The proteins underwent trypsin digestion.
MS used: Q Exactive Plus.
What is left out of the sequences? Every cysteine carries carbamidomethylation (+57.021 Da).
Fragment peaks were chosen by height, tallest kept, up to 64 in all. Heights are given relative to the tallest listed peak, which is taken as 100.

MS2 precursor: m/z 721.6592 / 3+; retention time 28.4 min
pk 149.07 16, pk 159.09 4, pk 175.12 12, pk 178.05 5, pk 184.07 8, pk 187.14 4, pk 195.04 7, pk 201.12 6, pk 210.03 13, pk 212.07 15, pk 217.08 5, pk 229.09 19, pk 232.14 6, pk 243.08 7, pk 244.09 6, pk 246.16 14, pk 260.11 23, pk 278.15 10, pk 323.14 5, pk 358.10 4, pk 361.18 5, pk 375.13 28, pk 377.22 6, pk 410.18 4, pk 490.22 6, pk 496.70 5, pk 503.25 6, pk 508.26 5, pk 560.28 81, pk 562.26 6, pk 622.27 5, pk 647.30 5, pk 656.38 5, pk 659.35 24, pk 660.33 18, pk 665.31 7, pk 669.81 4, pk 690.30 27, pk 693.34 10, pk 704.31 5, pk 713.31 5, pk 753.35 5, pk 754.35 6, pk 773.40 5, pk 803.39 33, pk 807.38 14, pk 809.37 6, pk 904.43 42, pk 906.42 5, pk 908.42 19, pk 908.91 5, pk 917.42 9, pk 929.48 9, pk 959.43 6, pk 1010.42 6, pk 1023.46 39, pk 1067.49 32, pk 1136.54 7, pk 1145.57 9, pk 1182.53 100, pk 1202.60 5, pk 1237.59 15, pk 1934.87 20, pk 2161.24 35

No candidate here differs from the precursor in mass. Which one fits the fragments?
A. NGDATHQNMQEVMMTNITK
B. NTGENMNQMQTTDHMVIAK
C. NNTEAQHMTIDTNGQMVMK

C = NNTEAQHMTIDTNGQMVMK.

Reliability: 99%
Peaks accounted for: y2 = 278.15; y3 = 377.22; y4 = 508.26; y6 = 693.34; y7 = 807.38; y8 = 908.42; y9 = 1023.46; y10 = 1136.54; y11 = 1237.59; y13++ = 753.35; y16++ = 917.42; y17 = 1934.87; b2 = 229.09; y16-NH3++ = 908.91; y17-NH3++ = 959.43; b2-NH3 = 212.07